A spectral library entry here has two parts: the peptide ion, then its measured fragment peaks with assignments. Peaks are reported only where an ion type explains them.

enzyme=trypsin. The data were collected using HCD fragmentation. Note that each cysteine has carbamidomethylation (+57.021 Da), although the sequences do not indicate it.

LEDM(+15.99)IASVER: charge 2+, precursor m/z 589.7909
• 175.119 16.1 = y1
• 215.139 25.0 = a2
• 243.134 12.1 = b2
• 490.259 52.0 = y4
• 561.301 100.0 = y5
• 674.385 75.1 = y6
• 872.449 77.7 = y8-CH4SO
• 936.460 18.5 = y8
ID confidence: 99%

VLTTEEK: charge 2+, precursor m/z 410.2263
• 147.112 18.0 = y1
• 185.093 6.5 = internal TT-H2O
• 185.165 64.9 = a2
• 203.102 5.2 = internal TT
• 213.159 16.8 = b2
• 215.139 1.7 = internal LT
• 231.097 5.8 = internal TE
• 258.144 15.9 = y2-H2O
• 259.092 5.0 = internal EE
• 276.155 21.5 = y2
• 314.134 10.8 = internal TTE-H2O
• 332.145 4.1 = internal TTE
• 360.139 2.0 = internal TEE
• 387.186 20.7 = y3-H2O
• 405.196 9.4 = y3
• 461.188 5.4 = internal TTEE
• 488.236 1.8 = y4-H2O
• 506.244 16.1 = y4
• 589.283 6.9 = y5-H2O
• 607.292 100.0 = y5
• 702.367 14.9 = y6-H2O
• 720.375 34.0 = y6
ID confidence: 99%

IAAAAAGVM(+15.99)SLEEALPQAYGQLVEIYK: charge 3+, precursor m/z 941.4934
• 147.113 19.7 = y1
• 185.128 16.6 = b2
• 226.118 41.7 = internal PQ
• 243.134 10.9 = internal LE
• 256.166 16.9 = b3
• 259.092 10.0 = internal EE
• 285.155 17.9 = internal AAAA
• 297.155 38.6 = internal PQA
• 310.176 24.9 = y2
• 327.203 13.1 = b4
• 398.242 17.2 = b5
• 423.262 5.4 = y3
• 460.220 14.6 = internal PQAY
• 469.278 10.4 = b6
• 552.302 23.4 = y4
• 625.367 13.3 = b8
• 647.348 5.3 = y11-H2O^2
• 651.373 17.3 = y5
• 696.363 11.7 = y12-NH3^2
• 704.876 48.6 = y12^2
• 764.453 11.4 = y6
• 772.403 11.5 = b9
• 841.425 14.1 = b10-H2O
• 859.430 10.7 = b10
• 949.538 32.6 = y8
• 972.527 9.0 = b11
• 1099.569 12.3 = y19^2
• 1101.565 11.4 = b12
• 1112.600 30.6 = y9
• 1183.635 32.7 = y10
• 1230.609 12.9 = b13
• 1301.637 11.5 = b14
• 1408.750 100.0 = y12
ID confidence: 99%

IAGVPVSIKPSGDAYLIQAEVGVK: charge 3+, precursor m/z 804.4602
• 147.113 9.2 = y1
• 157.133 19.9 = a2
• 169.133 14.0 = internal VP-CO
• 185.129 51.3 = b2
• 197.128 16.2 = internal VP
• 228.134 6.3 = internal AGV
• 242.150 100.0 = b3
• 266.150 16.9 = internal PVS-H2O
• 284.160 30.9 = internal PVS
• 303.202 10.1 = y3
• 313.223 67.1 = a4
• 341.219 15.7 = b4
• 397.245 12.8 = internal PVSI
• 402.272 13.1 = y4
• 525.339 19.2 = internal PVSIK
• 602.351 19.6 = y6
• 713.383 6.0 = y7-NH3
• 730.408 20.2 = y7
• 837.954 10.2 = y16^2
• 843.492 24.4 = y8
• 938.018 8.4 = y18^2
• 956.581 11.4 = y9
• 1027.555 5.1 = y20-NH3^2
• 1036.076 45.0 = y20^2
• 1036.576 65.3 = y20^2 isotope
• 1114.128 6.0 = y22^2
• 1190.679 7.3 = y11
• 1528.782 5.6 = y15-H2O
• 1546.812 70.8 = y15
ID confidence: 99%